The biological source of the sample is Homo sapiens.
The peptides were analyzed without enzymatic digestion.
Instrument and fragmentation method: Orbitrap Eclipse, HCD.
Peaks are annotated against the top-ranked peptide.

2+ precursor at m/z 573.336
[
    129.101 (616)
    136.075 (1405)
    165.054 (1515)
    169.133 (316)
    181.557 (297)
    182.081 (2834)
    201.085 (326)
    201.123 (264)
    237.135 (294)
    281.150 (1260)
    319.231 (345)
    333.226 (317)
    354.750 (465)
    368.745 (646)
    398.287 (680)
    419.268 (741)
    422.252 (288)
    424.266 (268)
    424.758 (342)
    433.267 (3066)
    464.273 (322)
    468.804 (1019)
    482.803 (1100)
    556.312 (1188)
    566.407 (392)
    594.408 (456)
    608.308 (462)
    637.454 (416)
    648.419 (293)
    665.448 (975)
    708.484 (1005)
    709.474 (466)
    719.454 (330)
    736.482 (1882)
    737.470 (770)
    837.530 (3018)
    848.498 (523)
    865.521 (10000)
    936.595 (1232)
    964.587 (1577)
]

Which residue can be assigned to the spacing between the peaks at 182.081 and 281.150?
Here the gap is 99.069, a match for valine (V) with its residue mass of 99.068.

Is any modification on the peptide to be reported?
No modification to report.

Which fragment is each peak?
y(1) +Y (182.081); y(2) +V (281.150); b(3) +KLR (398.287); b(5) +PV (594.408); b(6) +A (665.448); b(6)^2 (333.226); b(7) +A (736.482); b(7)^2 (368.745); b(8) +E (865.521); b(8)^2 (433.267); b(9) +V (964.587); b(9)^2 (482.803); b(6)-NH3 (648.419); b(7)-NH3 (719.454); b(8)-NH3 (848.498); b(8)-H2O^2 (424.266); b(8)-NH3^2 (424.758); a(6) (637.454); a(7) (708.484); a(8) (837.530); a(9) (936.595); int AE (201.085); imm Y (136.075)

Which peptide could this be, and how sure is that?
KLRPVAAEVY
Est. probability: 99%
Close rivals: none

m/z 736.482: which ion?
The ion observed at m/z 736.482 is b(7). It represents the first 7 residues (KLRPVAA), charge 1+.

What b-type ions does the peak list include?
b3, b5, b6, b7, b8 and b9.

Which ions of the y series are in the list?
y1 and y2.